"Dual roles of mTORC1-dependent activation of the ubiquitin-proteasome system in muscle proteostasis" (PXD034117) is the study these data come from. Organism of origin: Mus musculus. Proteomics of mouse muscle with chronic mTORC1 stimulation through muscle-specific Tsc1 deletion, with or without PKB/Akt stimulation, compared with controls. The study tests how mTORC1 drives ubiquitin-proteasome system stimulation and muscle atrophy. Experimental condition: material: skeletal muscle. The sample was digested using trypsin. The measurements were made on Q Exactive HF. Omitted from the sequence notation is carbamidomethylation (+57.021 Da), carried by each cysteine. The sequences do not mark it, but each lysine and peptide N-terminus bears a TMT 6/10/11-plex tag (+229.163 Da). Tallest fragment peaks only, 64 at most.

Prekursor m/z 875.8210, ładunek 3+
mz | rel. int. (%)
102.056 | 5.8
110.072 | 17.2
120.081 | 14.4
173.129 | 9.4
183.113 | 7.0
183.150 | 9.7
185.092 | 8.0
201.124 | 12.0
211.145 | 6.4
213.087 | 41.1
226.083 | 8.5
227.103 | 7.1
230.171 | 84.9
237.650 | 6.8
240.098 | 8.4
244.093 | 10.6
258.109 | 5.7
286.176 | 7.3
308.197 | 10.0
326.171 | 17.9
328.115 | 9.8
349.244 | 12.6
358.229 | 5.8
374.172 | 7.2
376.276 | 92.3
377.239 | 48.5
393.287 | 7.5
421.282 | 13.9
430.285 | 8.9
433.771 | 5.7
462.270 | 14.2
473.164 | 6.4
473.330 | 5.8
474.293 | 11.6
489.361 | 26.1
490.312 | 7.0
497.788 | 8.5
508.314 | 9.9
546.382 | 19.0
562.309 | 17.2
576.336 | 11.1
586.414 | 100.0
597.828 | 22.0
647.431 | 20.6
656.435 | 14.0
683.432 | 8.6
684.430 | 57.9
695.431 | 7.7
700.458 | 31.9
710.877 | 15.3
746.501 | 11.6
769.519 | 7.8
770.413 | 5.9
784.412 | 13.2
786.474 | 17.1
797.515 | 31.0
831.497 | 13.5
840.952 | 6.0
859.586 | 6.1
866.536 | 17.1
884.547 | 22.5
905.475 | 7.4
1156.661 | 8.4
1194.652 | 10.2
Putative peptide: FPPLISINENDPDLMNPIK, 99%
Modified residues: only the fixed ones; Theoretical neutral mass: 2624.4290 Da; Mass error: +4.6 ppm; Explained intensity: 72%; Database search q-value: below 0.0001; Neutral mass: 2624.441 Da
Annotation: [(376.276, "y1"), (489.361, "y2"), (586.414, "y3"), (700.458, "y4"), (831.497, "y5"), (1156.661, "y8"), (377.239, "b1"), (474.293, "b2"), (684.430, "b4"), (797.515, "b5"), (884.547, "b6"), (683.432, "y4-NH3"), (866.536, "b6-H2O"), (349.244, "a1"), (656.435, "a4"), (769.519, "a5"), (173.129, "IS-CO internal"), (183.113, "IS-H2O internal"), (183.150, "PL-CO internal"), (185.092, "DP-CO internal"), (201.124, "IS internal"), (211.145, "PL internal"), (213.087, "DP internal"), (226.083, "NE-H2O internal"), (244.093, "NE internal"), (308.197, "PPL internal"), (326.171, "PDL internal"), (328.115, "DPD internal"), (421.282, "PPLI internal"), (473.164, "NEND internal"), (508.314, "PPLIS internal"), (102.056, "imm. E"), (120.081, "imm. F"), (230.171, "cleaved tag")]
Another precursor seems to contribute: QFAPIHAEAPEFIEM(ox)SVEQEILVTGIK (4+), giving y3 546.382, b3 576.336, y4 647.431, y5 746.501, b5 786.474, y6 859.586, b9 1194.652